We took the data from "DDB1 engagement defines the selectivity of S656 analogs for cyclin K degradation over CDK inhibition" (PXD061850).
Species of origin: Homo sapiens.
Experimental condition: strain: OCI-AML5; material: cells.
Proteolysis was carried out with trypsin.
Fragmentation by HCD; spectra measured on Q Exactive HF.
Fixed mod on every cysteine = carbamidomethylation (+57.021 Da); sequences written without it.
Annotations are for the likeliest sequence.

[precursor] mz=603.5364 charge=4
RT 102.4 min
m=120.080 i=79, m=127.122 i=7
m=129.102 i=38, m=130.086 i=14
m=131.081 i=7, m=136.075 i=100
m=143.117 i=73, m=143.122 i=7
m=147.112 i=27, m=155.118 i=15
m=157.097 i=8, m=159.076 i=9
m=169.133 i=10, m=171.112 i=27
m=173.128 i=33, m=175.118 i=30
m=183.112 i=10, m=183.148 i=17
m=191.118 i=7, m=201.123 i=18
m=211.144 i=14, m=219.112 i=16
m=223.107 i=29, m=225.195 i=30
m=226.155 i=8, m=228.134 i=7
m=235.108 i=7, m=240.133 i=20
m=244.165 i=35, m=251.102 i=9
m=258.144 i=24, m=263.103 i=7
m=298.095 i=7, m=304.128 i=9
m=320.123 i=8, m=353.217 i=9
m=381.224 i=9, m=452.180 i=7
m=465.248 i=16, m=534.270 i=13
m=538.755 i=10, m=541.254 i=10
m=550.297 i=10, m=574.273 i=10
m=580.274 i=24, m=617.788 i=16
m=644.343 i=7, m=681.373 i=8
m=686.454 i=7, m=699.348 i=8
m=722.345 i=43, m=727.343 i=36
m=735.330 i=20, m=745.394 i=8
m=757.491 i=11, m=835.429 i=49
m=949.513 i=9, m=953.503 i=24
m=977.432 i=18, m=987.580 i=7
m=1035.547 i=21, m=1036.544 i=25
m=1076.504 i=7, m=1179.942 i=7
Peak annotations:
m/z 147.112: y1 +K
m/z 244.165: y2 +P
m/z 381.224: y3 +H
m/z 191.118: y3(2+)
m/z 541.254: y4 +C
m/z 735.330: y6 +GH
m/z 977.432: y8 +NQ
m/z 1076.504: y9 +V
m/z 538.755: y9(2+)
m/z 574.273: y10(2+) +A
m/z 617.788: y11(2+) +S
m/z 155.118: b1 +[+26.0157]-K
m/z 465.248: b3 +YF
m/z 580.274: b4 +D
m/z 727.343: b5 +F
m/z 129.102: y1-H2O
m/z 130.086: y1-NH3
m/z 226.155: y2-H2O
m/z 127.122: a1
m/z 699.348: a5
m/z 240.133: SAV-H2O internal
m/z 258.144: SAV internal
m/z 120.080: imm(F)
m/z 136.075: imm(Y)
What it could be: {"[+26.0157]-KYFDFLSSYSAVNQGHCHPK": "strong"}
Modified residues: an acetaldehyde adduct on the N-terminus | Cleavages seen: 13 of 19 | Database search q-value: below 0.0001 | Source protein: Ornithine aminotransferase, mitochondrial (OAT, P04181) | Position in protein: 77-96 | Observed mass: 2410.116 Da